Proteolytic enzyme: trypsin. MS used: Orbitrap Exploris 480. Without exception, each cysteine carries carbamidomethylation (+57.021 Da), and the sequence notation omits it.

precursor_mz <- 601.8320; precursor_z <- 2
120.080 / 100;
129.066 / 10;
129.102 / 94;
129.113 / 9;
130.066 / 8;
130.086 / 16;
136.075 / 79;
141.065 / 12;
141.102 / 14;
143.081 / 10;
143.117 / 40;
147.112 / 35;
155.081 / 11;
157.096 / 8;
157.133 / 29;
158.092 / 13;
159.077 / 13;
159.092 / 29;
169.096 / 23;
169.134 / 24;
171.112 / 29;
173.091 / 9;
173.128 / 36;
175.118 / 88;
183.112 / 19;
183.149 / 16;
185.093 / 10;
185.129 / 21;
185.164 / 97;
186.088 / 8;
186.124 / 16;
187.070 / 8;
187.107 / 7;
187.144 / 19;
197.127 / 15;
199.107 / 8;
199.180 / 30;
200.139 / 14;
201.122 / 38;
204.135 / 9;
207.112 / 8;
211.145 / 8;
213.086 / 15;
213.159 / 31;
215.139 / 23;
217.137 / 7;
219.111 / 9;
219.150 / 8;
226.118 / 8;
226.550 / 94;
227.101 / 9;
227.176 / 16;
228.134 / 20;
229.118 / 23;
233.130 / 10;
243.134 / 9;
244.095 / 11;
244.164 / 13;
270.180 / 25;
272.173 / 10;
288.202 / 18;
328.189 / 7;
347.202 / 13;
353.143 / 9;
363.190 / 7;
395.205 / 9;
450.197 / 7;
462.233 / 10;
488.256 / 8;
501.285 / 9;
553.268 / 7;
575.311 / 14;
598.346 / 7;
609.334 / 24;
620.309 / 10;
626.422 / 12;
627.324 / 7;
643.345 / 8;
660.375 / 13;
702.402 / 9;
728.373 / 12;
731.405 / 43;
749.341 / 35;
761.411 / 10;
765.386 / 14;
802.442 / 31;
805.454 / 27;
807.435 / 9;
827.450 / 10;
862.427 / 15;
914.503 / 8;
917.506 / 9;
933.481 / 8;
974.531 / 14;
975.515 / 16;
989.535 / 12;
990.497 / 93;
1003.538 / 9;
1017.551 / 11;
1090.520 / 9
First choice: VIGMAGVLDTAR, 99%
Mods: none
Theoretical neutral mass: 1201.6489 Da
Error: +0.5 ppm
Intensity explained: 24%
Observed mass: 1201.649 Da
Residues whose order the peaks leave open: V1-I2, G6-V7, T10-A11
Labelled peaks: 129.113 Imm-R, 158.092 y1-17, 175.118 y1, 185.164 a2, 213.159 b2, 228.134 AGV internal, 270.180 b3, 347.202 y3, 462.233 y4, 575.311 y5, 731.405 y7, 802.442 y8, 933.481 y9, 990.497 y10